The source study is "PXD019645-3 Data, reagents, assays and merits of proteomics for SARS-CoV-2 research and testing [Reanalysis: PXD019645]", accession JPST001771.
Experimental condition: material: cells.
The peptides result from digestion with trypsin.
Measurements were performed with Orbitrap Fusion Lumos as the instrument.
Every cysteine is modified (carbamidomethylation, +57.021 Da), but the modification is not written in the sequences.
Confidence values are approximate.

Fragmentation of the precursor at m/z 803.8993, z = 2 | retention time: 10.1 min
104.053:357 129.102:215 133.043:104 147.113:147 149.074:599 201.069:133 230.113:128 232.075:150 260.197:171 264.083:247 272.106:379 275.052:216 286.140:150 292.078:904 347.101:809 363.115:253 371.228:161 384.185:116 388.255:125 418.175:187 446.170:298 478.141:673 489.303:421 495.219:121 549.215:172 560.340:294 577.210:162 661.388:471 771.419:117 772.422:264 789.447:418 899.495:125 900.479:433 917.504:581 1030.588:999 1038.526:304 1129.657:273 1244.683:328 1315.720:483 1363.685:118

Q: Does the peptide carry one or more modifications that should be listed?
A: None.

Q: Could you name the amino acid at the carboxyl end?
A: K = lysine.

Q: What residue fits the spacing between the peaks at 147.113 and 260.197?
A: Gap 113.084: leucine or isoleucine (L/I), residue mass 113.084.

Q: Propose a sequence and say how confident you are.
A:
1) MCADVLQQTATQIK 0.99

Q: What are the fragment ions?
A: 104.053 is imm. M, 129.102 is y1-H2O, 133.043 is imm. C(cam), 147.113 is y1, 230.113 is int. QT, 232.075 is int. CA, 260.197 is y2, 264.083 is a2, 286.140 is int. ADV, 292.078 is b2, 347.101 is int. CAD, 363.115 is b3, 371.228 is y3-NH3, 388.255 is y3, 446.170 is int. CADV, 478.141 is b4, 489.303 is y4, 549.215 is a5, 560.340 is y5, 577.210 is b5, 661.388 is y6, 772.422 is y7-NH3, 789.447 is y7, 899.495 is y8-H2O, 900.479 is y8-NH3, 917.504 is y8, 1030.588 is y9, 1129.657 is y10, 1244.683 is y11, 1315.720 is y12

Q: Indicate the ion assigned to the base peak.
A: Peak m/z 1030.588 -> y9: the last 9 residues (LQQTATQIK), charge 1+.

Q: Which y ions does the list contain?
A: y1, y2, y3, y4, y5, y6, y7, y8, y9, y10, y11 and y12.

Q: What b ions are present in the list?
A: b2, b3, b4 and b5.

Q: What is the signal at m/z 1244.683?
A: At m/z 1244.683 the ion is y11, which denotes the last 11 residues (DVLQQTATQIK), charge 1+.